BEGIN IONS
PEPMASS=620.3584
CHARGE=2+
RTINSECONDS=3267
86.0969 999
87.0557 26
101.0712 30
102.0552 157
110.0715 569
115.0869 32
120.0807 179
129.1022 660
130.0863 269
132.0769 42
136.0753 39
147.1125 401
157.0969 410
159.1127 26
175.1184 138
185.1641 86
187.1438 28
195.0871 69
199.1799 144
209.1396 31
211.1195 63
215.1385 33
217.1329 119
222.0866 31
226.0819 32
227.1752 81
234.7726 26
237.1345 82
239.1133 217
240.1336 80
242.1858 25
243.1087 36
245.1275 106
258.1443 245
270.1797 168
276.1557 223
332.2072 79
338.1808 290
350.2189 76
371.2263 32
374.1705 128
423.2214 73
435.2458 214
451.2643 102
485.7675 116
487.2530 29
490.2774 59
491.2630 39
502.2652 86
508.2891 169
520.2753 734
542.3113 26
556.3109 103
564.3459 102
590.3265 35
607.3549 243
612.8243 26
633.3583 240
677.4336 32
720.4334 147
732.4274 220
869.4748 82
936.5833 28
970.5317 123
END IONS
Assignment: [Carbamyl]-LITHVLPFEK (very high)
Formula: C59H94N14O15 | Calculated monoisotopic mass: 1238.7023 Da | Observed mass: 1238.702 Da
Peak annotations:
imm. L/I: 86.0969
imm. E: 102.0552
imm. H: 110.0715
imm. F: 120.0807
a1: 129.1022
y1-NH3: 130.0863
y1: 147.1125
b1: 157.0969
internal-IT-CO: 187.1438
internal-HV-CO: 209.1396
internal-TH-CO: 211.1195
internal-IT: 215.1385
internal-PF-CO: 217.1329
internal-HV: 237.1345
internal-TH: 239.1133
a2: 242.1858
internal-PF: 245.1275
y2-H2O: 258.1443
b2: 270.1797
y2: 276.1557
internal-THV: 338.1808
internal-HVL: 350.2189
b3: 371.2263
internal-PFE: 374.1705
y3: 423.2214
y7++: 435.2458
internal-ITHV: 451.2643
y8++: 485.7675
internal-LPFE: 487.2530
b4-H2O: 490.2774
y4-H2O: 502.2652
b4: 508.2891
y4: 520.2753
y9++: 542.3113
b5: 607.3549
y5: 633.3583
b6: 720.4334
y6: 732.4274
y7: 869.4748
y8: 970.5317

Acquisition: Source species: Homo sapiens. Sample details: material: lung tissue; clinical group: adjacent non-tumor lung; method: label-free LC-MS/MS, Q Exactive, basic reversed-phase fractionation; fraction: bRPLC fraction 11. Ions fragmented via HCD.